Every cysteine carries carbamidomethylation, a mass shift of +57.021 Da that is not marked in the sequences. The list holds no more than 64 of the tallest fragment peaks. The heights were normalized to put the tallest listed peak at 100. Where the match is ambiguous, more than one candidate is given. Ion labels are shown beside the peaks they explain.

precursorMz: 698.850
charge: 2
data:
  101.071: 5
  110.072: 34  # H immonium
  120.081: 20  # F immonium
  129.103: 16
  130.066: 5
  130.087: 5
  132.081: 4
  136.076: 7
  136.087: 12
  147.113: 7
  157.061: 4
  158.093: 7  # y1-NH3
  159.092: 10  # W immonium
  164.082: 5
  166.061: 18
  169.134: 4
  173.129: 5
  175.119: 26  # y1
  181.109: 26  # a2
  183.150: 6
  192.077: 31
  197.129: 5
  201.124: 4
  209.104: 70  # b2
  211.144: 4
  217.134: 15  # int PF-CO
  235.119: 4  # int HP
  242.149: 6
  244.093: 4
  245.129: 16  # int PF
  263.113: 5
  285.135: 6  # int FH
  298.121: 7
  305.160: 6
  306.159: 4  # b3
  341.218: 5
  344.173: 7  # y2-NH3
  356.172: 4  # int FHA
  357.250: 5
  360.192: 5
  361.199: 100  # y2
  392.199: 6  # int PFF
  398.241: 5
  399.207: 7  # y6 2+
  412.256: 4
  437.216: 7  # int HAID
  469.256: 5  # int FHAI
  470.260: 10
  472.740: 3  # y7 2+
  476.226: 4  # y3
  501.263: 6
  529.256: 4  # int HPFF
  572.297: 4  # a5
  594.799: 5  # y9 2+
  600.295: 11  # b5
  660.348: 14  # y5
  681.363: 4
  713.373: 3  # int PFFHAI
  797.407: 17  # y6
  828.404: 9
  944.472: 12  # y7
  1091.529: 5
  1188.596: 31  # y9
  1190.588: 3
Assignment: AHPFFHAIDWR, probability 99%
Modified residues: none
Theoretical neutral mass: 1395.6836 Da
Explained intensity: 67%
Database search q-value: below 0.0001
Protein match: non-specific serine/threonine protein kinase (stk-50, Q7RVX6)
Residues: 548-558
Species: Neurospora crassa

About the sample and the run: The biological source of the sample is Neurospora crassa. Conditions of this sample: strain: FGSC 2489; genotype: wild type; medium: Vogel's salts, pre-grown on 2% sucrose; treatment: D-galacturonic acid + L-rhamnose; dose: 1 mM each; time: 2 minute. Proteolysis was carried out with trypsin. Note that the instrument was Q Exactive.